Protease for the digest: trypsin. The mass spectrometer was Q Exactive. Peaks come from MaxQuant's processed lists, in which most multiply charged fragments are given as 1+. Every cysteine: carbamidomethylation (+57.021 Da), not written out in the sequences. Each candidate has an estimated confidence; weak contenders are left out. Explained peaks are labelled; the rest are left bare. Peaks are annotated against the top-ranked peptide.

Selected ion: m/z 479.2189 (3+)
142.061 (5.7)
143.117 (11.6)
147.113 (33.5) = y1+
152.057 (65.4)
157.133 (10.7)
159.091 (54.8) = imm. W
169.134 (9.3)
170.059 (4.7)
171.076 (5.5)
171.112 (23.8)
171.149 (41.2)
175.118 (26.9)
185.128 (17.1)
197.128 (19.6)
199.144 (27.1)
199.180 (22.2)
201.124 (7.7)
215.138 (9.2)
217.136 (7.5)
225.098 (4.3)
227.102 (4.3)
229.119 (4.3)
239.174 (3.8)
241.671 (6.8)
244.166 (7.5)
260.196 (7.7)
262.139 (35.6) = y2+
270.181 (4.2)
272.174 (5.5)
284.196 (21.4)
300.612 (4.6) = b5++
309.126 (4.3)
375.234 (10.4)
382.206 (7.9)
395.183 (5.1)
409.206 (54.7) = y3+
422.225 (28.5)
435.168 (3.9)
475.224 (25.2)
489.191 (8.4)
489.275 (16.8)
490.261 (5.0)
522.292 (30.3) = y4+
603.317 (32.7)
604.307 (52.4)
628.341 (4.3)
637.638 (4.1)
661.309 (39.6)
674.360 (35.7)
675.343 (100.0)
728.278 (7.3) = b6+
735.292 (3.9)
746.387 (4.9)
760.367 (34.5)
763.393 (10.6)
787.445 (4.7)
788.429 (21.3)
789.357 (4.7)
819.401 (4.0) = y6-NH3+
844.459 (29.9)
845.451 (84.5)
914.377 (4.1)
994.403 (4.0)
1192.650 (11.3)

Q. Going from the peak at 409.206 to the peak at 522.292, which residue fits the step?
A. The observed gap, 113.086, agrees with the residue mass of leucine or isoleucine (L/I), 113.084.

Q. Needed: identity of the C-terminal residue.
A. Lysine [K].

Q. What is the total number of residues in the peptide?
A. 11 amino acid residues.

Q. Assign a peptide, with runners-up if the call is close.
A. SSHCQQWIFDK (confidence 0.99)